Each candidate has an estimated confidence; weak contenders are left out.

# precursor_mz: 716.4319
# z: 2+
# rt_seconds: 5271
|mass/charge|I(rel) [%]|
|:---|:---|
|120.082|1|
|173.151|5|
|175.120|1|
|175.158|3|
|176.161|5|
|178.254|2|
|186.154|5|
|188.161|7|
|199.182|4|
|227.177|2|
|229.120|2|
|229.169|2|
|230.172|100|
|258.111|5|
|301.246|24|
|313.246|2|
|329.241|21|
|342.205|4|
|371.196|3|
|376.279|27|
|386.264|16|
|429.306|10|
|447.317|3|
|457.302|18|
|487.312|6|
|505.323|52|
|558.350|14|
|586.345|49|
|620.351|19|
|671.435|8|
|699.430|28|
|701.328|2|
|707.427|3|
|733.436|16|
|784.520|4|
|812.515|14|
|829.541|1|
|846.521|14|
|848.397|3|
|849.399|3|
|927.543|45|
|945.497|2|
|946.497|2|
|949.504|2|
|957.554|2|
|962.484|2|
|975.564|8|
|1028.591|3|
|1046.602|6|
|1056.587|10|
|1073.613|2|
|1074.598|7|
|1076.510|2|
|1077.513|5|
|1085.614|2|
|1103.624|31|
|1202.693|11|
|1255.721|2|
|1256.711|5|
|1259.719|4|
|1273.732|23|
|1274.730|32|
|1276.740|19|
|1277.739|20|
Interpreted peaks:
| m/z | ion |
|---|---|
| 376.279 | y1 |
| 505.323 | y2 |
| 620.351 | y3 |
| 733.436 | y4 |
| 846.521 | y5 |
| 975.564 | y6 |
| 1046.602 | y7 |
| 1103.624 | y8 |
| 329.241 | b1 |
| 386.264 | b2 |
| 457.302 | b3 |
| 586.345 | b4 |
| 699.430 | b5 |
| 812.515 | b6 |
| 927.543 | b7 |
| 1056.587 | b8 |
| 487.312 | y2-H2O |
| 957.554 | y6-H2O |
| 1028.591 | y7-H2O |
| 1085.614 | y8-H2O |
| 301.246 | a1 |
| 429.306 | a3 |
| 558.350 | a4 |
| 671.435 | a5 |
| 784.520 | a6 |
| 707.427 | precursor-H2O 2+ |
| 199.182 | int(LL-CO) |
| 227.177 | int(LL) |
| 229.120 | int(LD) |
| 258.111 | int(GAE) |
| 342.205 | int(LLD) |
| 371.196 | int(GAEL) |
| 230.172 | intact tag |
Peptide call: [TMT6plex]-VGAELLDEK[TMT6plex]
Posterior probability: 0.99
Alternative assignments: nothing close
Formula: C58[13C]8H112N12[15N]2O20 | Intensity explained: 76% | Source protein: Putative cell wall binding repeat 2-containing protein (Dhaf_4506, B8FWK9) | Taxon: Desulfitobacterium hafniense | Neutral mass: 1430.849 Da

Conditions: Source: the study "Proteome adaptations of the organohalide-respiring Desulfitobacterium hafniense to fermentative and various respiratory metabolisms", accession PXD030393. The sample material stems from Desulfitobacterium hafniense DCB-2. Sample conditions: strain: DCB-2; material: cells; extract: OFF-Gel peptide fraction; fraction: 01. The digesting enzyme was trypsin. The peptide ions were fragmented by HCD; the mass spectrometer was Orbitrap Fusion Lumos.